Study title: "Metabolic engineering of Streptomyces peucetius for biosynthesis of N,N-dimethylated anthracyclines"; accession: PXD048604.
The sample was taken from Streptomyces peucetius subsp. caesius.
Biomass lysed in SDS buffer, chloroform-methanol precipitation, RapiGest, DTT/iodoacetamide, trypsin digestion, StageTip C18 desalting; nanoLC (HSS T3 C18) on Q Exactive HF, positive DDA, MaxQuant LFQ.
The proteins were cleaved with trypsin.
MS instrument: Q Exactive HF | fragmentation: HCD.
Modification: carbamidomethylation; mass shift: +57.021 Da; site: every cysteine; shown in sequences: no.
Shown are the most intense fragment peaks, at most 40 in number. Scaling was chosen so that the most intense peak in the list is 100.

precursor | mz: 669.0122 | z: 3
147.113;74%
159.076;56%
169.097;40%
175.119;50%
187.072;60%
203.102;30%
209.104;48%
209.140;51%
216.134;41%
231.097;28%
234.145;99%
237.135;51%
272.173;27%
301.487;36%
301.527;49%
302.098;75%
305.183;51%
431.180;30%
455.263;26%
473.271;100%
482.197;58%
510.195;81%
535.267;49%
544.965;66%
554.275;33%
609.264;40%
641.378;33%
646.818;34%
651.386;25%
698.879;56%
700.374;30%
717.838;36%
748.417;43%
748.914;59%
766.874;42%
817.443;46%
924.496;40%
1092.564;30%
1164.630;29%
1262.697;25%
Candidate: DADAHVTAQAAREPVPAASK, good
Modified residues: none | Chemical formula: C84H137N27O30 | Calculated mass: 2004.0025 Da | Intensity explained: 63% | Measured neutral mass: 2004.015 Da
Fragment ions: 473.271 y5+; 234.145 y2+; 510.195 b5+; 302.098 b3+; 147.113 y1+; 187.072 b2+; 748.914 y15++ 13C; 482.197 a5+; 698.879 y14++; 159.076 a2+; 305.183 y3+; 209.140 HV-CO internal; 237.135 HV internal; 209.104 AH internal; 748.417 y15++; 766.874 b15++; 216.134 y2-H2O+; 609.264 b6+; 169.097 PA internal; 455.263 y5-H2O+; 651.386 y7-H2O+